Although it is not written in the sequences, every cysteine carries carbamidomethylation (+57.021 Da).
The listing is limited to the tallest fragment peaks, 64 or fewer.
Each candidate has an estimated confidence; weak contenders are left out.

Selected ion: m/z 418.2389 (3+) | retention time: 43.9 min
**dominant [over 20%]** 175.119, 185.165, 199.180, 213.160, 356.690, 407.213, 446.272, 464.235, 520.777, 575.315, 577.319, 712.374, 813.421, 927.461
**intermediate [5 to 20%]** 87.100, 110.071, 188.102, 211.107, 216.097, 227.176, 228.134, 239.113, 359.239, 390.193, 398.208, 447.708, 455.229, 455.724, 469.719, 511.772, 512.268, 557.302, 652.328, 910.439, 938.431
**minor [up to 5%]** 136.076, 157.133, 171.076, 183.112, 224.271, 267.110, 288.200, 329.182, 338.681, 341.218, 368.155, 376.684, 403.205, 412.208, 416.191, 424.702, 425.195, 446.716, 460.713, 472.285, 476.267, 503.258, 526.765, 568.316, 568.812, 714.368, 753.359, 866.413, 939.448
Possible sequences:
* VLINTHESAIR (0.99)
Modifications: none
Theoretical neutral mass: 1251.6935 Da
Precursor error: +1.1 ppm
Share of listed intensity explained: 86%
From protein: 2-methylcitrate dehydratase (prpD, A0ABM5LYS3)
Position in protein: 315-325
Protein's organism: Bacillus atrophaeus
Peak annotations: 110.071 immonium H, 175.119 y1, 185.165 a2, 188.102 int(NT-CO), 199.180 int(LI-CO), 213.160 b2, 216.097 int(NT), 227.176 int(LI), 228.134 int(IN), 239.113 int(TH), 267.110 int(HE), 288.200 y2, 329.182 int(INT), 341.218 int(LIN), 356.690 y6++, 359.239 y3, 368.155 int(THE), 398.208 y7-H2O++, 407.213 y7++, 446.272 y4, 455.229 y8-H2O++, 455.724 y8-NH3++, 464.235 y8++, 511.772 y9-H2O++, 512.268 y9-NH3++, 520.777 y9++, 557.302 y5-H2O, 568.316 y10-H2O++, 568.812 y10-NH3++, 575.315 y5, 577.319 y10++, 712.374 y6, 813.421 y7, 910.439 y8-NH3, 927.461 y8

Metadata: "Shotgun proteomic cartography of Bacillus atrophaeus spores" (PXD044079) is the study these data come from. In terms of species, the sample is from Bacillus atrophaeus ATCC 9372. Sample details: strain: ATCC 9372; material: spores; extract: SDS-PAGE single band, trypsin digest. Peptides were generated by digestion with trypsin. Run on Q Exactive HF.